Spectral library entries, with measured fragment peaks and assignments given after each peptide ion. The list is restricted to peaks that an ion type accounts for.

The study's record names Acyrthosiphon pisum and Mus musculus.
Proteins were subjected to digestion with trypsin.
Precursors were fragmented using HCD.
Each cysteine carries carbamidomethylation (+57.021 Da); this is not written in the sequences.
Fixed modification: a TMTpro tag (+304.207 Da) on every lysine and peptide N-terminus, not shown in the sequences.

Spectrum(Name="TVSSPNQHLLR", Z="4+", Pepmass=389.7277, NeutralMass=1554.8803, m_z=np.array([110.07, 112.09, 158.09, 175.12, 269.68, 288.20, 305.21, 325.19, 340.16, 401.29, 430.74, 439.25, 521.32, 538.35, 649.38, 666.40, 763.42, 780.45, 860.47, 877.50]), I=np.array([100, 7, 11, 67, 19, 33, 11, 10, 7, 62, 15, 30, 7, 79, 26, 47, 19, 50, 8, 32]), label=["imm H", "imm R-NH3", "y1-NH3", "y1", "y4++", "y2", "tag ion", "y5-NH3++", "internal PNQ", "y3", "y7-NH3++", "y7++", "y4-NH3", "y4", "y5-NH3", "y5", "y6-NH3", "y6", "y7-NH3", "y7"])
How sure: 99%

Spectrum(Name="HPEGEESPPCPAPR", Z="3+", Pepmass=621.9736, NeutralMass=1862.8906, m_z=np.array([110.07, 175.12, 187.07, 199.11, 221.64, 227.10, 255.15, 258.09, 270.17, 272.17, 284.12, 305.21, 334.69, 349.18, 355.14, 363.20, 397.70, 413.17, 414.28, 423.24, 427.72, 440.26, 442.27, 492.24, 526.75, 535.76, 600.29, 629.24, 668.37, 697.34, 777.37, 794.40, 854.43, 881.43, 983.48, 1010.47, 1070.51, 1196.54, 1197.54, 1325.58, 1422.63, 1423.63]), I=np.array([16, 14, 4, 15, 6, 17, 12, 6, 4, 6, 12, 10, 12, 5, 6, 12, 25, 9, 35, 5, 20, 25, 100, 11, 8, 6, 8, 5, 6, 51, 9, 56, 5, 23, 4, 12, 4, 16, 19, 4, 4, 5]), label=["imm H", "y1", "internal EG", "internal PE-CO", "b1++", "internal PE", "y2-NH3", "internal PC", "b2++", "y2", "internal PEG", "tag ion", "b3++", "y6++", "internal PPC", "b4++", "y7++", "internal PEGE", "a1", "y4-NH3", "b5++", "y4", "b1", "b6++", "b7-H2O++", "b7++", "y5", "internal PEGEES", "b3", "y6", "y7-NH3", "y7", "b5", "y8", "b6", "y9", "b7", "y11", "y11 isotope", "y12", "y13", "y13 isotope"])
How sure: 99%